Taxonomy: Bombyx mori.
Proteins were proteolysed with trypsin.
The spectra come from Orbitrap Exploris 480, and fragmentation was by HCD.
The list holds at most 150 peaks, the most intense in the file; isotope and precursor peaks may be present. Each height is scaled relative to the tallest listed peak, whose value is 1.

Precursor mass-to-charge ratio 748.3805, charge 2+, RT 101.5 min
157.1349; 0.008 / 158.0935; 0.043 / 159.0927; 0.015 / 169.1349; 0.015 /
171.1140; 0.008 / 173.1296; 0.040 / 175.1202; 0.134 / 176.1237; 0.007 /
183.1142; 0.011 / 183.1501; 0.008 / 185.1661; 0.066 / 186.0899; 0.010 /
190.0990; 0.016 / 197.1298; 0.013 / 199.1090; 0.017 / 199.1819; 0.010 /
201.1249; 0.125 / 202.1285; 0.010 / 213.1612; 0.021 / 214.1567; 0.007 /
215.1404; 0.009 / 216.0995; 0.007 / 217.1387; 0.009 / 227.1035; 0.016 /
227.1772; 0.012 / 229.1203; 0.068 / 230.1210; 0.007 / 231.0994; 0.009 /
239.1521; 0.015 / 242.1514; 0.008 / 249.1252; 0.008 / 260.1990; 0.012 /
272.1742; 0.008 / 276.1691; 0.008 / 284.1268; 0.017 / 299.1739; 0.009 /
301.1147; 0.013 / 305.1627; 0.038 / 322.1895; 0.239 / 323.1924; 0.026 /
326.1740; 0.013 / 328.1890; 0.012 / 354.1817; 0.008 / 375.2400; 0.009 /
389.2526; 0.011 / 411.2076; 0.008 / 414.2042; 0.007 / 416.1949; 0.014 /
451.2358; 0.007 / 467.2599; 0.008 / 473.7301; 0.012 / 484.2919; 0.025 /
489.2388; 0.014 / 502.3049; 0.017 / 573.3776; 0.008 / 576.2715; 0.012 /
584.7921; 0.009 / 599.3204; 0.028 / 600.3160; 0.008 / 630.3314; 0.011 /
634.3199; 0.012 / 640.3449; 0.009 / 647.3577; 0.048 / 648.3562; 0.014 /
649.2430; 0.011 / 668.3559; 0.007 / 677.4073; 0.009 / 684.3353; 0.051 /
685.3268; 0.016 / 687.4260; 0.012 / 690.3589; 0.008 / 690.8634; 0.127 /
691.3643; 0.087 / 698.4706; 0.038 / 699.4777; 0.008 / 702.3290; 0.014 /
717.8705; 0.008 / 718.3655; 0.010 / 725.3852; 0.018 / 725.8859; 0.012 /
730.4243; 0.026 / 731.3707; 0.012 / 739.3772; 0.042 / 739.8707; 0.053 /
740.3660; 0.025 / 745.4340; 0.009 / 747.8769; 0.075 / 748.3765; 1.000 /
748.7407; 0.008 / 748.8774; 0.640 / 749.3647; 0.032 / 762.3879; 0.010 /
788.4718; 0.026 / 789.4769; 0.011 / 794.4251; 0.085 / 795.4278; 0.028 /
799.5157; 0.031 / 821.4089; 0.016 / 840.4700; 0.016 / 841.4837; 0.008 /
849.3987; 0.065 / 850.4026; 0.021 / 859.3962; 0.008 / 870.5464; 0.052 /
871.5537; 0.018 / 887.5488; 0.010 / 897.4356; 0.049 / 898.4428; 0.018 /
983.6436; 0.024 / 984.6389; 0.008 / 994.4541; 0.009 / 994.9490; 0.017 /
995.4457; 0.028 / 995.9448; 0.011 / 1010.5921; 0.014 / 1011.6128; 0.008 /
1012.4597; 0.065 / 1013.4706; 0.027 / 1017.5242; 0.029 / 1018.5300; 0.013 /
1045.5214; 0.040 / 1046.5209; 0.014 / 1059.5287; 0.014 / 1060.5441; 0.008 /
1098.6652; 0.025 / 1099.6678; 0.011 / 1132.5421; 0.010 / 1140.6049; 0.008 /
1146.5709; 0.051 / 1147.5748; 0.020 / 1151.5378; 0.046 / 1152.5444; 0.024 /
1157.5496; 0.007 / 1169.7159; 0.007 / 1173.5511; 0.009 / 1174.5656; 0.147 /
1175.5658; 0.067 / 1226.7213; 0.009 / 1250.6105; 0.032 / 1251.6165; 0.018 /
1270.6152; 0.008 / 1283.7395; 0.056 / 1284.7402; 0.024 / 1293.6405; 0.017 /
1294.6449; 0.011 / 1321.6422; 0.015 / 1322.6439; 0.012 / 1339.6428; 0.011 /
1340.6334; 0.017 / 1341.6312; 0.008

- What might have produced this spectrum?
  DIVRDCFPVEFR - very likely

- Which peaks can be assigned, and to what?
  158.0935 y1-NH3; 169.1349 int(PV-CO); 175.1202 y1; 176.1237 y1 13C; 185.1661 int(IV-CO); 197.1298 int(PV); 201.1249 a2; 202.1285 a2 13C; 213.1612 int(IV); 229.1203 b2; 230.1210 b2 13C; 305.1627 y2-NH3; 322.1895 y2; 323.1924 y2 13C; 326.1740 int(PVE); 328.1890 b3; 416.1949 b7-H2O^2; 451.2358 y3; 467.2599 b4-NH3; 473.7301 b8^2; 484.2919 b4; 576.2715 y9-NH3^2; 584.7921 y9^2; 599.3204 b5; 630.3314 y5-NH3; 634.3199 y10^2; 647.3577 y5; 648.3562 y5 13C; 690.8634 y11^2; 691.3643 y11^2 13C; 702.3290 b6; 739.3772 parent-H2O^2; 739.8707 parent-NH3^2; 740.3660 parent-NH3^2 13C; 748.3765 parent^2; 748.8774 parent^2 13C; 794.4251 y6; 795.4278 y6 13C; 821.4089 a7; 849.3987 b7; 850.4026 b7 13C; 897.4356 y7; 898.4428 y7 13C; 994.4541 y8-H2O; 995.4457 y8-NH3; 1012.4597 y8; 1013.4706 y8 13C; 1017.5242 a9; 1018.5300 a9 13C; 1045.5214 b9; 1046.5209 b9 13C; 1146.5709 a10; 1147.5748 a10 13C; 1151.5378 y9-NH3; 1152.5444 y9-NH3 13C; 1174.5656 b10; 1175.5658 b10 13C; 1250.6105 y10-NH3; 1251.6165 y10-NH3 13C; 1293.6405 a11; 1294.6449 a11 13C; 1321.6422 b11; 1322.6439 b11 13C

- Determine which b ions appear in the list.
  b2, b3, b4, b5, b6, b7, b8, b9, b10 and b11.